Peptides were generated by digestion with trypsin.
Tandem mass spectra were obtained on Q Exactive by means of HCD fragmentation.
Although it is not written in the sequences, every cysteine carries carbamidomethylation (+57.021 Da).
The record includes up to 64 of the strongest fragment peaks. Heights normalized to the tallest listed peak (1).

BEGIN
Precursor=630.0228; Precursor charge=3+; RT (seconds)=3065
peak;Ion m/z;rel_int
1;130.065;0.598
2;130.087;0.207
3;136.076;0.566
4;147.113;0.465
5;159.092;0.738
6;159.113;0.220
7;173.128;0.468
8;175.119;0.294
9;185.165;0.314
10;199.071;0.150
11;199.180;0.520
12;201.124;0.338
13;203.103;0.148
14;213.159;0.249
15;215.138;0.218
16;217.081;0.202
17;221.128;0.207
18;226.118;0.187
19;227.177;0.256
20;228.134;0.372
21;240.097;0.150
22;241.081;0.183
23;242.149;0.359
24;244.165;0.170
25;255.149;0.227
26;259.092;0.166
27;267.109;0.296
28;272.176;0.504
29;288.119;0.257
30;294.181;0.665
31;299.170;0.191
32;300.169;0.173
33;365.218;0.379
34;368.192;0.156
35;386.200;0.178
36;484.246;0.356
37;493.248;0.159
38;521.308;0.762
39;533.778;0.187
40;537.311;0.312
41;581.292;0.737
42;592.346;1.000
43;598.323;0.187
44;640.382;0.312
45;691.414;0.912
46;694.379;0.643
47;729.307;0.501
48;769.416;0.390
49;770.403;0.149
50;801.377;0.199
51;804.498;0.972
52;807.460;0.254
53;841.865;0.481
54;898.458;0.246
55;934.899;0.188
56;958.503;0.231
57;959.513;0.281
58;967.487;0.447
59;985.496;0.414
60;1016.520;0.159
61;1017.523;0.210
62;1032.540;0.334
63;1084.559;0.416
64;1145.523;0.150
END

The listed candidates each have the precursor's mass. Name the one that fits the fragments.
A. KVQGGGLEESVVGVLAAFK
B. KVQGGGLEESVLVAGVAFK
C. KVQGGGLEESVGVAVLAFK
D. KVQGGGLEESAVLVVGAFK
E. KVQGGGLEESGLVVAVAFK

Pick B, KVQGGGLEESVLVAGVAFK.

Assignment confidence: 99%
Ion assignments: 592.346 y6; 804.498 y8; 691.414 y7; 521.308 y5; 294.181 y2; 147.113 y1; 967.487 b10-H2O; 1084.559 b11; 985.496 b10; 769.416 b8; 365.218 y3; 228.134 GGL internal; 484.246 b10-H2O++; 640.382 b7; 898.458 b9; 130.087 y1-NH3; 299.170 AGVA internal; 533.778 b11-H2O++; 493.248 b10++